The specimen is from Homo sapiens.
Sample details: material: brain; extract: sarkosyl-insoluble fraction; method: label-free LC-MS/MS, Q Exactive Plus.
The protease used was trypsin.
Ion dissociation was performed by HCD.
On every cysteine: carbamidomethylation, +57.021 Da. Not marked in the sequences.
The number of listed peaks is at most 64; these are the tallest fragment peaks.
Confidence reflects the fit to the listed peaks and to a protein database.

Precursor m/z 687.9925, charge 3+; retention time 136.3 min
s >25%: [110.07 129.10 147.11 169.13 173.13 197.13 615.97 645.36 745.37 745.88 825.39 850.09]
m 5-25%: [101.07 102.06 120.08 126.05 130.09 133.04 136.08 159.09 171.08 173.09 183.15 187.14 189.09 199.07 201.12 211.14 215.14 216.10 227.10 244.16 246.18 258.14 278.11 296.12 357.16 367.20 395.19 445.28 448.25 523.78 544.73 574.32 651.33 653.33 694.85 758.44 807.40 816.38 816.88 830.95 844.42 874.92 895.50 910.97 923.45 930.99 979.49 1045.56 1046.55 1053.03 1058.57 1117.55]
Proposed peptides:
1. ESPVCTSGWYHLAEAQVK - 99%
Formula: C91H136N24O29S; Matched intensity: 58%; Backbone bonds with an ion: 14 of 17; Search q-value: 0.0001; Protein: Superkiller complex protein 3 (SKIC3, Q6PGP7); Taxon: Homo sapiens; Observed mass: 2060.956 Da
Peak identities:
147.11: y1 +K
246.18: y2 +V
445.28: y4 +AQ
574.32: y5 +E
645.36: y6 +A
758.44: y7 +L
895.50: y8 +H
448.25: y8(2+)
1058.57: y9 +Y
651.33: y11(2+) +GW
694.85: y12(2+) +S
745.37: y13(2+) +T
825.39: y14(2+) +C
874.92: y15(2+) +V
923.45: y16(2+) +P
615.97: y16(3+)
129.10: y1-H2O
130.09: y1-NH3
816.38: y14-H2O(2+)
816.88: y14-NH3(2+)
199.07: b2-H2O
296.12: b3-H2O
395.19: b4-H2O
102.06: a1
189.09: a2
169.13: PV-CO internal
197.13: PV internal
357.16: PVC internal
101.07: Imm-Q
110.07: Imm-H
133.04: Imm-C(cam)
136.08: Imm-Y
159.09: Imm-W